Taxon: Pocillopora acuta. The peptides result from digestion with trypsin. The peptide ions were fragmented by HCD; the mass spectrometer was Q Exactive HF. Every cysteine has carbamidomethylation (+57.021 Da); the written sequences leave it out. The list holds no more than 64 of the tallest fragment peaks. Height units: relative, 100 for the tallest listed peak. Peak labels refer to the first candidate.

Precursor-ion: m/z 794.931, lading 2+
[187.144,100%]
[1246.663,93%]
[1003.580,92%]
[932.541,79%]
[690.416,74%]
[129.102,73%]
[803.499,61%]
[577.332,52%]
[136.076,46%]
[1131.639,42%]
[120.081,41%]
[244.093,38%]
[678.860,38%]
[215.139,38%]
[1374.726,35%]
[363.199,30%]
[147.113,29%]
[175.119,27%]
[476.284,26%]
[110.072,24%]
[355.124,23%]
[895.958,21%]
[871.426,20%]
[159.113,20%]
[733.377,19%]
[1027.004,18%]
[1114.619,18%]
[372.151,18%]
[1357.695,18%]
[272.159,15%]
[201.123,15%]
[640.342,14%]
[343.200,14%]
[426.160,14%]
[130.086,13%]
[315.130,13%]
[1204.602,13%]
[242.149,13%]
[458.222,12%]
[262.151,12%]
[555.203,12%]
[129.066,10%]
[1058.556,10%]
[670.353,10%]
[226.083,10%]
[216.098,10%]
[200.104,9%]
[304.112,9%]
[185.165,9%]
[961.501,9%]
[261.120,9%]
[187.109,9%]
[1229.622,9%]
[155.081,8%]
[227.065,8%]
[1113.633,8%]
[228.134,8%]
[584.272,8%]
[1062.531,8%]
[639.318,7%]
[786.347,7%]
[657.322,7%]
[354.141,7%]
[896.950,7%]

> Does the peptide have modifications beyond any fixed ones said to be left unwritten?
No, there is none to report.

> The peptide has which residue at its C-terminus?
That is arginine (R).

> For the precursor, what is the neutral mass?
Computed: 1587.847 Da. Method: (m/z − 1.00728) × 2.

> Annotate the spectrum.
m/z 175.119: y1 +R
m/z 262.151: y2 +S
m/z 363.199: y3 +T
m/z 476.284: y4 +L
m/z 577.332: y5 +T
m/z 690.416: y6 +L
m/z 803.499: y7 +I
m/z 932.541: y8 +E
m/z 1003.580: y9 +A
m/z 1131.639: y10 +Q
m/z 1246.663: y11 +D
m/z 1374.726: y12 +Q
m/z 215.139: b2 +TL
m/z 343.200: b3 +Q
m/z 458.222: b4 +D
m/z 657.322: b6 +QA
m/z 1113.633: y10-H2O
m/z 1114.619: y10-NH3
m/z 1357.695: y12-NH3
m/z 678.860: y12-H2O^2
m/z 187.144: a2
m/z 200.104: int(QA)
m/z 216.098: int(QD-CO)
m/z 242.149: int(LQ)
m/z 244.093: int(QD)
m/z 315.130: int(DQA)
m/z 372.151: int(QDQ)

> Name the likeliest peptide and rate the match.
TLQDQAEILTLTSR
Chance of being right: 0.99

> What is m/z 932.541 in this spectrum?
m/z 932.541 = y8; the last 8 residues (EILTLTSR), charge 1+.